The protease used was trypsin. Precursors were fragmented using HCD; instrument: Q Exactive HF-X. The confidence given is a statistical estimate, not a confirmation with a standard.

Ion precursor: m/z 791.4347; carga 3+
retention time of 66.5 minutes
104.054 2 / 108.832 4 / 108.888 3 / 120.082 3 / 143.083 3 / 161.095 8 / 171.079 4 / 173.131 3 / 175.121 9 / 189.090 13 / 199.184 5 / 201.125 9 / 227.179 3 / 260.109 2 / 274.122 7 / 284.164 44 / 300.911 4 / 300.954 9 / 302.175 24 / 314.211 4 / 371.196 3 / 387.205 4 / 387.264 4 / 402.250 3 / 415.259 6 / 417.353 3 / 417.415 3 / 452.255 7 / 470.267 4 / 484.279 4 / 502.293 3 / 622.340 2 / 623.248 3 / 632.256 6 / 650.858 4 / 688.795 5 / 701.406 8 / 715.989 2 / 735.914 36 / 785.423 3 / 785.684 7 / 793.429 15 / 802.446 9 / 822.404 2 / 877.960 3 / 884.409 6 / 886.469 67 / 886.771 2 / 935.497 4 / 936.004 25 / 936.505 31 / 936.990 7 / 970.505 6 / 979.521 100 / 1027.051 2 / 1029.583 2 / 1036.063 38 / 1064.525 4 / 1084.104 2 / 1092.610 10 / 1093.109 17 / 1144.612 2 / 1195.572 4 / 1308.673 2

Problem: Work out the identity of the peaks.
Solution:
| m/z | ion |
|---|---|
| 175.121 | y1 +R |
| 402.250 | y3 +NI |
| 701.406 | y6 +GLE |
| 802.446 | y7 +T |
| 1029.583 | y9 +NL |
| 1144.612 | y10 +D |
| 650.858 | y11(2+) +R |
| 735.914 | y13(2+) +GL |
| 793.429 | y14(2+) +D |
| 886.469 | y15(2+) +W |
| 936.004 | y16(2+) +V |
| 979.521 | y17(2+) +S |
| 1036.063 | y18(2+) +L |
| 1092.610 | y19(2+) +L |
| 189.090 | b2 +TS |
| 302.175 | b3 +L |
| 415.259 | b4 +L |
| 502.293 | b5 +S |
| 877.960 | y15-17(2+) |
| 1027.051 | y18-18(2+) |
| 171.079 | b2-18 |
| 284.164 | b3-18 |
| 484.279 | b5-18 |
| 161.095 | a2 |
| 387.264 | a4 |
| 785.423 | precursor-18(3+) |
| 173.131 | int SL-28 |
| 199.184 | int LL-28 |
| 201.125 | int SL |
| 227.179 | int LL |
| 314.211 | int SLL |
| 470.267 | int LENI |
| 936.505 | y16(2+) isotope |
| 1093.109 | y19(2+) isotope |

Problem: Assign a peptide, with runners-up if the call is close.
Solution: TSLLSVWDGLRDNLTGLENIR (99%)

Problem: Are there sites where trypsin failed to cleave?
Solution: It contains 1, located after R11.

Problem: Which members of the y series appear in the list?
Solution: y1, y3, y6, y7, y9, y10, y11, y13, y14, y15, y16, y17, y18 and y19.

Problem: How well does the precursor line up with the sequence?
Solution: The theoretical m/z is 791.4238, which gives an error of +13.8 ppm.

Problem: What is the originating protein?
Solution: ABC transporter ATP-binding protein (KII88_09640, A0AB35G289, Leuconostoc gelidum), residues 129 to 149 (other genes whose proteins hold it: 2).